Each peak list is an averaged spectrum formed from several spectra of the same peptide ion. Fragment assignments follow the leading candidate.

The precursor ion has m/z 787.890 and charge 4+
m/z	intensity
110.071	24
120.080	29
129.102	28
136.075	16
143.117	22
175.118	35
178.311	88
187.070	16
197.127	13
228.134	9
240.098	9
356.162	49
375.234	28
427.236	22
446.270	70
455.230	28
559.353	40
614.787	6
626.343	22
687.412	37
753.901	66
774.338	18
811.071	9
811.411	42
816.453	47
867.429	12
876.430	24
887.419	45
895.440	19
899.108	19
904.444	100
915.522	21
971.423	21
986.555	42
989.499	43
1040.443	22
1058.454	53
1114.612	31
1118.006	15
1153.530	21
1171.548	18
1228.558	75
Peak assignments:
  110.071 Imm-H
  136.075 Imm-Y
  175.118 y1
  187.070 internal GE
  197.127 a2
  228.134 internal GLG
  356.162 b3
  375.234 y3
  427.236 a4
  446.270 y4
  455.230 b4
  559.353 y5
  614.787 b11++
  626.343 y11++
  687.412 y6
  753.901 y14++
  811.411 y15++
  816.453 y7
  867.429 y16-NH3++
  895.440 y17-H2O++
  904.444 y17++
  915.522 y8
  971.423 b8
  986.555 y9
  989.499 y19++
  1040.443 b9-H2O
  1058.454 b9
  1114.612 y10
  1153.530 b10-H2O
  1171.548 b10
  1228.558 b11
Call: Q[-17.0265]IMVYTHDSIGLGEDGPTHQAVEQLASLR [99%]
Calculated mass: 3147.5295 Da
Backbone bonds with an ion: 19 of 28
From protein: Transketolase 2 (tktB, P33570)
Location: 454-482
Species: Escherichia coli
Order not fixed by the main ion series: Q1-M3, Y5-D8, G13-E14, G16-T18, S27-L28

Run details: Taxon: Escherichia coli. MS2 fragmentation method: HCD.